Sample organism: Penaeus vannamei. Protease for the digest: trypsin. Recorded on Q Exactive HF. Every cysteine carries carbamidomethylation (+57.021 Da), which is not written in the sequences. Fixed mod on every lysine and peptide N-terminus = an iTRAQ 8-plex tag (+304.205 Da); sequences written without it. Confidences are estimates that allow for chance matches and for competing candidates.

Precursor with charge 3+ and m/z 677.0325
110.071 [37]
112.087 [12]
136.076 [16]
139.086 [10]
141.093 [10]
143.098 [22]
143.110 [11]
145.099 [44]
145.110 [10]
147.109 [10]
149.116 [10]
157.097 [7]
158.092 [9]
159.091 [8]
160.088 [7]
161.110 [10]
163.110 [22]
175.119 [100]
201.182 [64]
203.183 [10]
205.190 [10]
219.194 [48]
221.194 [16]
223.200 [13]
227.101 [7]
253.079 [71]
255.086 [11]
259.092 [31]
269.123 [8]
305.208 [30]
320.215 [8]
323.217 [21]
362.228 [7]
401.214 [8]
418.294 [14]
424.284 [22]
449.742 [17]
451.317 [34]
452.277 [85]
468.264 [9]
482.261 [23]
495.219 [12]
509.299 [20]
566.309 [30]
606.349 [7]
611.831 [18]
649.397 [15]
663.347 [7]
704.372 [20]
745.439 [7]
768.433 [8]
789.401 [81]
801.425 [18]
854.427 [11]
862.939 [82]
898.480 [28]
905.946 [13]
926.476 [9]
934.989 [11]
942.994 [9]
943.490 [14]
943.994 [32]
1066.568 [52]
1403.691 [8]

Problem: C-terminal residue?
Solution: The residue is arginine (R).

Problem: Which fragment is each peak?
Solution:
175.119 y1
704.372 y6
801.425 y7
401.214 y7²⁺
898.480 y8
449.742 y8²⁺
1066.568 y10
611.831 y11²⁺
789.401 y14²⁺
452.277 b1
482.261 b5²⁺
566.309 b7²⁺
768.433 b11²⁺
158.092 y1-NH3
424.284 a1
112.087 imm R-NH3

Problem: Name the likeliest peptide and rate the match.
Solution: FPEERPAPPPLFGDR
Match confidence: confident

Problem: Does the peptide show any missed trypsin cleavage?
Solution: No.

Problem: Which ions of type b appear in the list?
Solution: b1, b5, b7 and b11.

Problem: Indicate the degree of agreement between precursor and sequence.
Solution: m/z calculated: 677.0318. Resulting error: +1.0 ppm.